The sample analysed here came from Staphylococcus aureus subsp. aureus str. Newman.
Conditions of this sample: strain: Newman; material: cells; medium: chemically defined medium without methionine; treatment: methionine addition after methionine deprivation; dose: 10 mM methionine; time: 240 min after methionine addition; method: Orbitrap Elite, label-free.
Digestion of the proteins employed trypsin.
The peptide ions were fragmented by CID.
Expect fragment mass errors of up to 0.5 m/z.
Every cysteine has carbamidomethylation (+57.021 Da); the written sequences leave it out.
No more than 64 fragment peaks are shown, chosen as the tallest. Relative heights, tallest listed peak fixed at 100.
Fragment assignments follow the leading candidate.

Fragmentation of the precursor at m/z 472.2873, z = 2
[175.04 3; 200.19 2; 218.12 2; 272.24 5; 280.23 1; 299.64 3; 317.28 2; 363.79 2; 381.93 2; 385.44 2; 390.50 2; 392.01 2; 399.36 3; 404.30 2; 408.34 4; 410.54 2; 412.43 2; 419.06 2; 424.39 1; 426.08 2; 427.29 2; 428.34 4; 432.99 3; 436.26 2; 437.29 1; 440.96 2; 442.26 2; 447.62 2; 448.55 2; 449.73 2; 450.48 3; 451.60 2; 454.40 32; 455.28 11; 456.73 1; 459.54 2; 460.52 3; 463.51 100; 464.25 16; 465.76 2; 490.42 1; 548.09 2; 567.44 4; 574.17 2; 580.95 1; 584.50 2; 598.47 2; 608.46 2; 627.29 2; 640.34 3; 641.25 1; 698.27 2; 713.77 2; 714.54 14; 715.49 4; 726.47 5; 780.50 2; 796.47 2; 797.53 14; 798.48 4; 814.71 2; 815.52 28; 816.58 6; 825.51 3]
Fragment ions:
- 218.12: y2 +AK
- 454.40: y4 +HV
- 567.44: y5 +I
- 714.54: y6 +F
- 815.52: y7 +T
- 408.34: y7^2+
- 726.47: b6
- 797.53: b7 +A
- 463.51: precursor-H2O^2+
- 464.25: precursor-NH3^2+
- 455.28: y4 iso1
- 715.49: y6 iso1
- 816.58: y7 iso1
Sequences that fit: {"KTFIHVAK": "90%"}
Mods: none | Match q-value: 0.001 | Source protein: Glycerol-3-phosphate dehydrogenase [NAD(P)+] (gpsA, A6QH23) | Organism: Staphylococcus aureus | Residues the ladder does not order: H5-V6